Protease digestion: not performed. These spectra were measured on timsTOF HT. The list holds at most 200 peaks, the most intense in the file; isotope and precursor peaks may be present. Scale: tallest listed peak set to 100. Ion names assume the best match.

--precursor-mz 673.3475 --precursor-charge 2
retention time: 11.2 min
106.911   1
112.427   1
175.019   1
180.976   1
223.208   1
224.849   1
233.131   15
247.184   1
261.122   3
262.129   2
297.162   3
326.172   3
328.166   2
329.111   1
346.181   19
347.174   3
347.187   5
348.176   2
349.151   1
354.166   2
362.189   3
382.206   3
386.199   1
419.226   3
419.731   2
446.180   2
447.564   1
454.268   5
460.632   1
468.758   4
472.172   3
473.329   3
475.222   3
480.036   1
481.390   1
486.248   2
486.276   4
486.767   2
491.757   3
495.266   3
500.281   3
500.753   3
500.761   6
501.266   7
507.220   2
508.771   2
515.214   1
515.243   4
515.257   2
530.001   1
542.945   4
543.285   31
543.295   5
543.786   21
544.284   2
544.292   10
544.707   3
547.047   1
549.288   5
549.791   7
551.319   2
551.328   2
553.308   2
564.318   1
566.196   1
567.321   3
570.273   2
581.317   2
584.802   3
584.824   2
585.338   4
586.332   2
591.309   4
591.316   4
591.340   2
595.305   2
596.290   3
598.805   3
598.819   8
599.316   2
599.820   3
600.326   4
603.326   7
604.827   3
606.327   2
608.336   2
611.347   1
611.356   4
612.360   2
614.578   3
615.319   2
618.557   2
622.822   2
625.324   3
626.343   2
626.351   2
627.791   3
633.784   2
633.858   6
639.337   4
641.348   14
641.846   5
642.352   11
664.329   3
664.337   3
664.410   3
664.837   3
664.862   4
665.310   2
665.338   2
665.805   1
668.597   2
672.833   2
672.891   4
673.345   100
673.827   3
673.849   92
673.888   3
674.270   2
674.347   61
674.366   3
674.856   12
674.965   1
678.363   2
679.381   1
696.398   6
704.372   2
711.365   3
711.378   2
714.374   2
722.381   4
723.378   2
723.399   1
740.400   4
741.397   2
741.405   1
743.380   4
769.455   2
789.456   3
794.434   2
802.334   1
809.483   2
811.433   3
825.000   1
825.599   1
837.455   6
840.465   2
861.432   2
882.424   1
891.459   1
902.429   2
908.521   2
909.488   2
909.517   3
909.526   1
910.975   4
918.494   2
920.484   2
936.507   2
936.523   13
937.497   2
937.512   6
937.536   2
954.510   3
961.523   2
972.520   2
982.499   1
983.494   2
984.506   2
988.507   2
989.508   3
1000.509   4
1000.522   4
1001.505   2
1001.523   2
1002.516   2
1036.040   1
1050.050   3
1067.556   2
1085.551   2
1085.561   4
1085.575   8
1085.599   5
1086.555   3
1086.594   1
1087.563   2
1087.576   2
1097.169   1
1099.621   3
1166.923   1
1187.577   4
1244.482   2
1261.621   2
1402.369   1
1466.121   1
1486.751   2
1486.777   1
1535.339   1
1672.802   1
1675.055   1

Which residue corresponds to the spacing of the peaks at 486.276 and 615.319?
It works out to 129.043, which fits glutamate (E) (residue mass 129.043).

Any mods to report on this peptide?
Yes, record oxidation on M1.

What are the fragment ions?
y3 +PVM 346.181 | y4 +E 475.222 | y5 +K 603.326 | y8 +KEQ 988.507 | y9 +P 1085.561 | y9^2 543.285 | b2 +M[Oxidation]I 261.122 | b4 +PK 486.276 | b5 +E 615.319 | b6 +Q 743.380 | b8 +KE 1000.509 | b8^2 500.761 | b9^2 +P 549.288 | b10^2 +V 598.819 | y8-NH3^2 486.248 | y9-H2O 1067.556 | y10-NH3^2 591.316 | b5-CH4SO 551.319 | b6-CH4SO 679.381 | b8-H2O 982.499 | b8-NH3 983.494 | b8-H2O^2 491.757 | a2 233.131 | a8 972.520 | precursor-CH4SO^2 641.348 | precursor-H2O^2 664.337 | precursor-NH3^2 664.837 | precursor^2 673.345 | int(EPV) 326.172 | int(KEPV) 454.268 | int(EQKE) 515.243 | y3 M+1 347.187 | b8^2 M+1 501.266 | y9^2 M+1 543.786 | y9^2 M+2 544.284 | y9^2 M+2 544.292 | b10^2 M+1 599.316 | b10^2 M+2 599.820 | precursor-CH4SO^2 M+1 641.846 | precursor-NH3^2 M+1 665.338 | precursor^2 M+1 673.849 | precursor^2 M+2 674.347 | b8-NH3 M+1 984.506 | y8 M+1 989.508 | b8 M+1 1001.505 | b8 M+2 1002.516 | y9 M+1 1086.555 | y9 M+2 1087.563

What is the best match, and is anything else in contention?
1. M[Oxidation]IPKEQKEPVM - secure, 99%

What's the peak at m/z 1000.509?
The ion b8 gives the peak at m/z 1000.509; it corresponds to the first 8 residues (MIPKEQKE), charge 1+.